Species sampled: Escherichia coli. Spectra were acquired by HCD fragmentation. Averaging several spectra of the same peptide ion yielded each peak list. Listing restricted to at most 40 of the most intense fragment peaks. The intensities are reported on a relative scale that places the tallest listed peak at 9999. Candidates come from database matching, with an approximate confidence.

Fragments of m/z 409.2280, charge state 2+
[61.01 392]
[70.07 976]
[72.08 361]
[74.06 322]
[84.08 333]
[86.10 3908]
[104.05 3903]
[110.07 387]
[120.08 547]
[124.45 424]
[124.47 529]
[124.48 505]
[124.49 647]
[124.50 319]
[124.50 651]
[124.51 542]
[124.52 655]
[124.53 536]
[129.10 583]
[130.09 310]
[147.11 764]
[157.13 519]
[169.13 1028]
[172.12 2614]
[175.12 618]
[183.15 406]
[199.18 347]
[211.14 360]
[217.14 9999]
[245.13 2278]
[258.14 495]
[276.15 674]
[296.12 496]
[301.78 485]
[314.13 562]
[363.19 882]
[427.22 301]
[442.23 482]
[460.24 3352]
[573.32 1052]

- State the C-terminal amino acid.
  That is lysine (K).

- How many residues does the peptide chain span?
  Number of residues: 7.

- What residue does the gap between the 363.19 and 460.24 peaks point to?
  Gap: 97.05 | Match: proline (P) | Residue mass: 97.05

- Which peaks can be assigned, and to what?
  y1 147.11
y2 276.15
y3 363.19
y4 460.24
y5 573.32
b2 245.13
y1-H2O 129.10
y1-NH3 130.09
y2-H2O 258.14
y4-H2O 442.23
a2 217.14
internal LP-CO 183.15
internal LP 211.14
internal PSE-H2O 296.12
internal PSE 314.13
internal LPSE 427.22
imm. P 70.07
imm. K-NH3 84.08
imm. L/I 86.10
imm. M 104.05

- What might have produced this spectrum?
  MILPSEK
Confidence: 99%

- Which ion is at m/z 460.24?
  m/z 460.24 corresponds to y4, i.e. the last 4 residues (PSEK), charge 1+.